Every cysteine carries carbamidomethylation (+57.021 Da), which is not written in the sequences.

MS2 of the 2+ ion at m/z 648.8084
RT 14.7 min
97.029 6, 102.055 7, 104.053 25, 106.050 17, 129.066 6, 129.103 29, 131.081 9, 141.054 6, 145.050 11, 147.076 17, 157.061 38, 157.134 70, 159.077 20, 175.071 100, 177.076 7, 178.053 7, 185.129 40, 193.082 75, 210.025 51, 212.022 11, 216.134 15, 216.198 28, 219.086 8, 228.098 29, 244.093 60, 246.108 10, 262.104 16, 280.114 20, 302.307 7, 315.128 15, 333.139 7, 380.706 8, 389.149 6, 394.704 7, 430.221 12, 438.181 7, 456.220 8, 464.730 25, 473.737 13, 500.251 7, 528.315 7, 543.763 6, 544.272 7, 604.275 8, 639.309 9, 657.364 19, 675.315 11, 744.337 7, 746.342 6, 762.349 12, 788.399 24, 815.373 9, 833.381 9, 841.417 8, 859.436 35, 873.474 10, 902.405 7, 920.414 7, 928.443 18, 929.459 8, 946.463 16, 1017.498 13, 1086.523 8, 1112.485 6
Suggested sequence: ALSKQEMASASSS (confidence 99%)
Theoretical neutral mass: 1295.6027 Da
Share of listed intensity explained: 60%
Cleavages seen: 9 of 12
Measured neutral mass: 1295.602 Da
Peptide ends: one end was not made by the enzyme
Residues whose order the peaks leave open: A1-L2, S3-Q5
Assigned peaks:
- y2-H2O, 175.071
- y2, 193.082
- a2, 157.134
- b2, 185.129
- b8, 859.436
- internal SAS-H2O, 228.098
- b9-H2O 2+, 464.730
- immonium M, 104.053
- b7, 788.399
- internal AS, 159.077
- y3, 280.114
- b6, 657.364
- y1, 106.050
- y3-H2O, 262.104
- b9, 946.463
- internal SK, 216.134
- b10, 1017.498
- b9 2+, 473.737
- b8 2+, 430.221
- internal SAS, 246.108
- internal AS-CO, 131.081
- b11-H2O, 1086.523
- b8-H2O, 841.417
- b7 2+, 394.704
- y5, 438.181
- b10-H2O 2+, 500.251
- immonium E, 102.055
- y4-H2O, 333.139
- b5, 528.315
- y11, 1112.485
- b11-H2O 2+, 543.763
- internal QEM, 389.149

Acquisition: The sample comes from Homo sapiens. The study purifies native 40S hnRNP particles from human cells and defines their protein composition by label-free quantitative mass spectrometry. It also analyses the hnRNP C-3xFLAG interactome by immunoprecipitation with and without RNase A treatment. Protein digestion was performed with trypsin.